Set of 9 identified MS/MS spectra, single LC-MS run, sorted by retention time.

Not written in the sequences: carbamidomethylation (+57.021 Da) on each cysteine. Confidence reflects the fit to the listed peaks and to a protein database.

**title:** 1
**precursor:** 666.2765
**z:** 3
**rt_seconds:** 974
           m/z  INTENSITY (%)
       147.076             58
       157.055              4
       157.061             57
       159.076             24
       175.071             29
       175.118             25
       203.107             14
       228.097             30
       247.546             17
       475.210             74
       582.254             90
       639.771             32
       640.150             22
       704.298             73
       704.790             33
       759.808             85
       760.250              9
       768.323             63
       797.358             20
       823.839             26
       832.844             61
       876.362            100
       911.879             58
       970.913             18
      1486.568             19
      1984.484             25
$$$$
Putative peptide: SSASEQEDVDECEERAR
Match confidence: near certain
Other candidates: -
Chemical formula: C75H121N25O37S
Bonds covered: 9 of 16
Order not fixed by the main ion series: V9-D10, E11-A16
Fragment assignments: y14^2 (876.36), y9^2 (582.25), y12-NH3^2 (759.81), y7^2 (475.21), y11^2 (704.30), y12^2 (768.32), y13^2 (832.84), a2 (147.08), y15^2 (911.88), b2-H2O (157.06), y10^2 (639.77), b3-H2O (228.10), b2 (175.07), y13-H2O^2 (823.84), y1 (175.12), int. SA (159.08)

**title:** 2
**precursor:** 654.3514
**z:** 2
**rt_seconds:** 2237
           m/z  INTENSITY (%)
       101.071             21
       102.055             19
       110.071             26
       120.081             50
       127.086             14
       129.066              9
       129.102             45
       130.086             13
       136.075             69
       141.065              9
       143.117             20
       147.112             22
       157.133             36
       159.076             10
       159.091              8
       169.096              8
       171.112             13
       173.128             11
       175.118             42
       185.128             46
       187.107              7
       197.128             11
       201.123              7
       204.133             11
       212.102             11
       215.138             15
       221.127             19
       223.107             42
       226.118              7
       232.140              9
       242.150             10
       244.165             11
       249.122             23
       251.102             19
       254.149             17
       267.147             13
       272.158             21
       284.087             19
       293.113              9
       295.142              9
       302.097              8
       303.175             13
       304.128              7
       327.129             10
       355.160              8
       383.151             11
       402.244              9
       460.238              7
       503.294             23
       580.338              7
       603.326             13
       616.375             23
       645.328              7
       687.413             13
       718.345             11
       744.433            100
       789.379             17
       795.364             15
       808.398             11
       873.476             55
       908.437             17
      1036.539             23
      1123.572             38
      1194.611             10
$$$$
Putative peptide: LASYEGALTVQR
Match confidence: near certain
Other candidates: -
Chemical formula: C57H94N16O19
Bonds covered: 11 of 11
Order not fixed by the main ion series: none
Fragment assignments: y7 (744.43), Y immonium (136.08), y8 (873.48), b2 (185.13), y1 (175.12), int. SY-CO (223.11), y10 (1123.57), a2 (157.13), y4 (503.29), y5 (616.38), y9 (1036.54), Q immonium (101.07), b3 (272.16), E immonium (102.06), int. SY (251.10), b3-H2O (254.15), int. LT (215.14), y6 (687.41), y2 (303.18), int. TV-CO (173.13), int. LT-H2O (197.13), a3 (244.17), int. AS (159.08), y11 (1194.61), int. GAL (242.15), int. YE (293.11), int. GA (129.07), y3 (402.24), int. AS-H2O (141.07), int. TV (201.12)

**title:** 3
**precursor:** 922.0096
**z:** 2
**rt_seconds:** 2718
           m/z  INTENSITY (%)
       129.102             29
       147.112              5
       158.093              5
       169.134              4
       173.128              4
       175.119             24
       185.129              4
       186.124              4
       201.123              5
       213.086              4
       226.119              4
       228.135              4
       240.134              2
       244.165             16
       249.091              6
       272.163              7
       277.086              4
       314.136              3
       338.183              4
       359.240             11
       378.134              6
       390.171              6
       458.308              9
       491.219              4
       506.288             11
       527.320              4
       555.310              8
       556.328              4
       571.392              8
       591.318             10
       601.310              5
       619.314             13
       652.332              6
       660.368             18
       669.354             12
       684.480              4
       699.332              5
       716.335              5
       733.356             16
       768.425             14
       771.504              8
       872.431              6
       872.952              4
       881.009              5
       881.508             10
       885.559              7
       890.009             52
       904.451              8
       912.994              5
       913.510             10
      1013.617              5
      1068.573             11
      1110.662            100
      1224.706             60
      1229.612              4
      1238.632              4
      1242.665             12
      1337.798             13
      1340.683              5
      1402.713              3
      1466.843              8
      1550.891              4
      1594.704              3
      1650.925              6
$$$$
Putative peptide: KTM[Oxidation]EINPQNSIIVALR
Match confidence: near certain
Other candidates: -
Chemical formula: C79H139N23O25S
Bonds covered: 12 of 15
Order not fixed by the main ion series: K1-M3, A14-L15
Fragment assignments: y10 (1110.66), y11 (1224.71), precursor-CH4SO^2 (890.01), y1 (175.12), b6 (733.36), b5 (619.31), y12 (1337.80), b6-CH4SO (669.35), y3 (359.24), precursor-NH3^2 (913.51), a5 (591.32), y4 (458.31), y7 (771.50), y13 (1466.84), y5 (571.39), y8 (885.56), int. TM[Oxidation] (249.09), y15-CH4SO (1650.93), int. TM[Oxidation]E (378.13), int. M[Oxidation]EI (390.17), b6-NH3 (716.34), precursor-H2O^2 (912.99), int. SI (201.12), y1-NH3 (158.09), b5-H2O (601.31), y9 (1013.62), int. IN (228.14), int. M[Oxidation]E (277.09), int. TM[Oxidation]EI (491.22), y6 (684.48), int. SI-CO (173.13), int. AL (185.13), int. PQ (226.12)

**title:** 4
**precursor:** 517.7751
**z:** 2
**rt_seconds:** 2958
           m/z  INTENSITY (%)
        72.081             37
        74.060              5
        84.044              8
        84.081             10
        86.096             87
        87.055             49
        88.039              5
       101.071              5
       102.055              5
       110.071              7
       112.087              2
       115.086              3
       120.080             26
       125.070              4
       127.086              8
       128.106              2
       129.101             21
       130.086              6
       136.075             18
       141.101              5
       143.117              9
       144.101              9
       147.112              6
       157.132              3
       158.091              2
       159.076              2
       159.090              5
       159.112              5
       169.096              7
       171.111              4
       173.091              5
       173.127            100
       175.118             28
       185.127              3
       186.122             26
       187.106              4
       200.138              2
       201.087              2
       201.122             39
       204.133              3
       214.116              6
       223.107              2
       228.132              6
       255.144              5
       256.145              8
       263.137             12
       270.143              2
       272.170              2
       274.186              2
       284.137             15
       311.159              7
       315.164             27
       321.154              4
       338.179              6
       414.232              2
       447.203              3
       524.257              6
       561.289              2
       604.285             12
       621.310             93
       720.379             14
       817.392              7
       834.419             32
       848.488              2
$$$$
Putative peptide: SLNVPWYR
Match confidence: near certain
Other candidates: -
Chemical formula: C49H71N13O12
Bonds covered: 6 of 7
Order not fixed by the main ion series: S1-L2
Fragment assignments: a2 (173.13), y4 (621.31), L/I immonium (86.10), N immonium (87.06), b2 (201.12), V immonium (72.08), y6 (834.42), y1 (175.12), b3 (315.16), int. NV-CO (186.12), Y immonium (136.08), int. PW (284.14), y5 (720.38), y4-NH3 (604.29), y4^2 (311.16), y6-NH3 (817.39), y3 (524.26), int. LN (228.13), int. NV (214.12), y2 (338.18), W immonium (159.09), y2-NH3 (321.15), int. PWY (447.20), int. LN-CO (200.14), R-NH3 immonium (112.09), b4 (414.23), y1-NH3 (158.09)

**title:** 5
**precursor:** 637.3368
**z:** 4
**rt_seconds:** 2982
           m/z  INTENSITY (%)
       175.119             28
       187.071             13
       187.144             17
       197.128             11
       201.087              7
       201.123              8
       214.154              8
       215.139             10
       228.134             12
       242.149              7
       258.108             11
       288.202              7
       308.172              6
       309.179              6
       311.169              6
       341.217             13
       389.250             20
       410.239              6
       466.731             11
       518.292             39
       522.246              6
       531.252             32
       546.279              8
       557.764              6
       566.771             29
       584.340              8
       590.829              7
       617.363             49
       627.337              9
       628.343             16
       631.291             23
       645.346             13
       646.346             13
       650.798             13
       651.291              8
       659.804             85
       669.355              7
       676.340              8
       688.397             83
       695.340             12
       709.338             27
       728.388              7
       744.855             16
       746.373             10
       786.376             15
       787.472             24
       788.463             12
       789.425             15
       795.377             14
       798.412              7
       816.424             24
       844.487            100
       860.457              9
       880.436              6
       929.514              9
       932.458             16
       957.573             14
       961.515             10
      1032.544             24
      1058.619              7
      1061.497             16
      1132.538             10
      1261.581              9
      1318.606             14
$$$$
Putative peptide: VAHHTVTGEEAEGVATIGVAVETLR
Match confidence: near certain
Other candidates: -
Chemical formula: C109H180N32O38
Bonds covered: 20 of 24
Order not fixed by the main ion series: A2-H3, H4-T5, T7-E9
Fragment assignments: y8 (844.49), b13^2 (659.80), y6 (688.40), y5 (617.36), y4 (518.29), b10^2 (531.25), b11^2 (566.77), y1 (175.12), b14^2 (709.34), y24^3 (816.42), y7 (787.47), b12^2 (631.29), y3 (389.25), int. TI-CO (187.14), b15^2 (744.86), b10 (1061.50), b9 (932.46), b16-H2O^2 (786.38), y9 (957.57), b13 (1318.61), b16^2 (795.38), int. IGVA (341.22), int. GE (187.07), b6 (645.35), b13-H2O^2 (650.80), int. GVA (228.13), int. TI-H2O (197.13), b9^2 (466.73), int. AEG (258.11), b11 (1132.54), int. TI (215.14), b6-H2O (627.34), b12 (1261.58), int. TV (201.12), b5 (546.28), int. EA (201.09), y10 (1058.62), b7-H2O (728.39), y2 (288.20), y5^2 (309.18), b18^2 (880.44), b11-H2O^2 (557.76), b3 (308.17), b10-H2O^2 (522.25)

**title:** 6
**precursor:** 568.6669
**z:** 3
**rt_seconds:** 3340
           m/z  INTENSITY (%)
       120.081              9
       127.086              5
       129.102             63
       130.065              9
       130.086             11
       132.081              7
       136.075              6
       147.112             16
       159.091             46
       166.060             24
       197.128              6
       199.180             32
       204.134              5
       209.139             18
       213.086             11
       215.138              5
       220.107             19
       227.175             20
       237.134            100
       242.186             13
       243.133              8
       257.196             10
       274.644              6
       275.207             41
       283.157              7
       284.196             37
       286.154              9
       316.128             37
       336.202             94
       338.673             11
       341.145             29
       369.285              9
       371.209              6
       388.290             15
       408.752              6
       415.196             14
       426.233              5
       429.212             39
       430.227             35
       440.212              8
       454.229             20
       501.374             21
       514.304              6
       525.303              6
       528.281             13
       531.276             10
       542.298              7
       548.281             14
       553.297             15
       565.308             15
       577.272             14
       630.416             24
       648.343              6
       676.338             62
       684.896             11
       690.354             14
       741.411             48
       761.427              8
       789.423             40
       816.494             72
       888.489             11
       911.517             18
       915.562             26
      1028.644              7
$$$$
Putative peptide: VHVPDQLVWELIKK
Match confidence: near certain
Other candidates: -
Chemical formula: C81H130N20O20
Bonds covered: 11 of 13
Order not fixed by the main ion series: V1-H2, P4-D5
Fragment assignments: b2 (237.13), b3 (336.20), y6 (816.49), y1-H2O (129.10), b6 (676.34), W immonium (159.09), y2 (275.21), b7 (789.42), int. WEL (429.21), int. WE (316.13), int. LI-CO (199.18), int. PDQ (341.15), y7 (915.56), y5 (630.42), y4 (501.37), int. PDQL (454.23), int. LI (227.18), a2 (209.14), y1 (147.11), y3 (388.29), int. PDQLV (553.30), b5 (548.28), int. VWE (415.20), int. IK (242.19), int. LVWE (528.28), int. PD (213.09), b8 (888.49), b6^2 (338.67), y1-NH3 (130.09), y11^2 (684.90), y2-H2O (257.20), int. VW (286.15), int. EL (243.13), int. VPDQ (440.21), a7 (761.43), int. WELI (542.30), y8 (1028.64), int. VP (197.13), a6 (648.34), y6^2 (408.75), b5^2 (274.64), int. EL-CO (215.14)

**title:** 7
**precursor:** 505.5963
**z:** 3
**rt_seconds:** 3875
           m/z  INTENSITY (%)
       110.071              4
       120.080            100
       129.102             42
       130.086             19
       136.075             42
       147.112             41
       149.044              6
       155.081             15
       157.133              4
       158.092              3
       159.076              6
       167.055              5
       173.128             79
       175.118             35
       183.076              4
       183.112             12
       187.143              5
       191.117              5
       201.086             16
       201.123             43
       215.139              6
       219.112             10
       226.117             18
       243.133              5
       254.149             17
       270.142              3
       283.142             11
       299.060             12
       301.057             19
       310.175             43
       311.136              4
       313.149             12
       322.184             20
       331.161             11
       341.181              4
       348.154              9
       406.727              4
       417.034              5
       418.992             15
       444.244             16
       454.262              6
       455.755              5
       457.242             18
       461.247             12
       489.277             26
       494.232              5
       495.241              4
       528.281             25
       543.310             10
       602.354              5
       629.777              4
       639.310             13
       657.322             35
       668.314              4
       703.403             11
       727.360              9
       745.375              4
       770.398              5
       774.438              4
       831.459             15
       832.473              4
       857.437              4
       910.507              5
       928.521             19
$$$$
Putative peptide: DKSLVDSLEAFYK
Match confidence: near certain
Other candidates: -
Chemical formula: C69H107N15O23
Bonds covered: 10 of 12
Order not fixed by the main ion series: D1-S3
Fragment assignments: F immonium (120.08), int. SL-CO (173.13), y2 (310.18), int. SL (201.12), Y immonium (136.08), y1-H2O (129.10), y1 (147.11), y5 (657.32), y4 (528.28), y1-NH3 (130.09), b2-H2O (226.12), y3 (457.24), int. EA (201.09), b4 (444.24), y5-H2O (639.31), b3-H2O (313.15), int. SL-H2O (183.11), int. FY-CO (283.14), b3 (331.16), int. AF (219.11), b5 (543.31), int. EAF (348.15), b7-H2O (727.36), int. LE-CO (215.14), y6 (770.40), int. AF-CO (191.12), int. LE (243.13), int. EA-H2O (183.08), y7 (857.44), b7 (745.38), int. FY (311.14)

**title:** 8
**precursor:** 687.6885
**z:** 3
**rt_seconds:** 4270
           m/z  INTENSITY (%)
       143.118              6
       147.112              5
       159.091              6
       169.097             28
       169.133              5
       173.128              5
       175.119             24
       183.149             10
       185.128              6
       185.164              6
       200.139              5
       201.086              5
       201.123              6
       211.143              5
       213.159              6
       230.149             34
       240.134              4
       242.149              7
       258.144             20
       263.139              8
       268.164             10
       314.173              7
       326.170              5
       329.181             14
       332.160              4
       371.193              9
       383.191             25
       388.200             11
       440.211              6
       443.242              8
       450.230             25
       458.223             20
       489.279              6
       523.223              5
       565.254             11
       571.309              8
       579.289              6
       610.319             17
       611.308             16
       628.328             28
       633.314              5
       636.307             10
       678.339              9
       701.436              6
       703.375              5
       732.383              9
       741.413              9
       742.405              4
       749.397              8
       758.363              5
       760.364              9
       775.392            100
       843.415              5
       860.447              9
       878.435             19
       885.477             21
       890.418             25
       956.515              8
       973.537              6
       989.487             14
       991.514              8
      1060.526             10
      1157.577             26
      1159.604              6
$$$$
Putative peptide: GLEAAKSQGSLDPSFARGNR
Match confidence: very likely
Other candidates: -
Chemical formula: C86H141N29O30
Bonds covered: 5 of 19
Order not fixed by the main ion series: G1-A4, A5-S7, Q8-G9, S10-D12, P13-N19
Fragment assignments: b12 (1157.58), y1 (175.12), b18-NH3^2 (878.44), y11^2 (610.32), b7^2 (329.18), b4 (371.19), b12^2 (579.29), a2 (143.12)

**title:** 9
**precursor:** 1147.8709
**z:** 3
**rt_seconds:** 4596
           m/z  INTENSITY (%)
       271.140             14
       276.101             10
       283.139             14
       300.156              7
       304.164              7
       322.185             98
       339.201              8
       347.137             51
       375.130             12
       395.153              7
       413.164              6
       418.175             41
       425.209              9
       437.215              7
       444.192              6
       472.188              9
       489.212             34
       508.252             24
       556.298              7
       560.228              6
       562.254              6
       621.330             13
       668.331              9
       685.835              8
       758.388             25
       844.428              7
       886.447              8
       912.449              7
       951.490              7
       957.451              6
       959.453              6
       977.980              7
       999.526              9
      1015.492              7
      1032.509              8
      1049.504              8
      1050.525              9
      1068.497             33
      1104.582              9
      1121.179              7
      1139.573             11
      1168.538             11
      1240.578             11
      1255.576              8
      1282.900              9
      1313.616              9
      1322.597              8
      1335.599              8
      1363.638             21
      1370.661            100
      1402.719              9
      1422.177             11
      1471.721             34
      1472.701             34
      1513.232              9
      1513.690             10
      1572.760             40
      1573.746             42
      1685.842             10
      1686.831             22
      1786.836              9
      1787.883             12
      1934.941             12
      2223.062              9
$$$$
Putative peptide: AM[Oxidation]QAAIDGGFQICEFTLTTPNCLQHLADFR
Match confidence: near certain
Other candidates: -
Chemical formula: C149H229N41O47S3
Bonds covered: 15 of 29
Order not fixed by the main ion series: A1-Q3, I6-I12, C13-T16, P20-C22, F29-R30
Fragment assignments: y11 (1370.66), y2 (322.19), b3 (347.14), b4 (418.18), y13 (1572.76), y12 (1471.72), b5 (489.21), y6 (758.39), y4 (508.25), b3-CH4SO (283.14), int. QAA (271.14), y5 (621.33), y14 (1685.84), int. M[Oxidation]Q (276.10), b5-NH3 (472.19), y18 (2223.06), y8 (999.53), y10-H2O (1255.58), y7 (886.45), y11^2 (685.84), y3 (437.22), int. AID (300.16)

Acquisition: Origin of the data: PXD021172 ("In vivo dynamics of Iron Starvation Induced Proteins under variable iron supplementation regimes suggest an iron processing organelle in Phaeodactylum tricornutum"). Organism of origin: Phaeodactylum tricornutum. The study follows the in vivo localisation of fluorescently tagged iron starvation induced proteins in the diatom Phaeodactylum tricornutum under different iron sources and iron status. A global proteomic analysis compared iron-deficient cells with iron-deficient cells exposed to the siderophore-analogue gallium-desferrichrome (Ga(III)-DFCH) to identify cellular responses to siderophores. Sample conditions: material: cells. Protease for the digest: trypsin. Tandem mass spectra were obtained on Q Exactive Plus.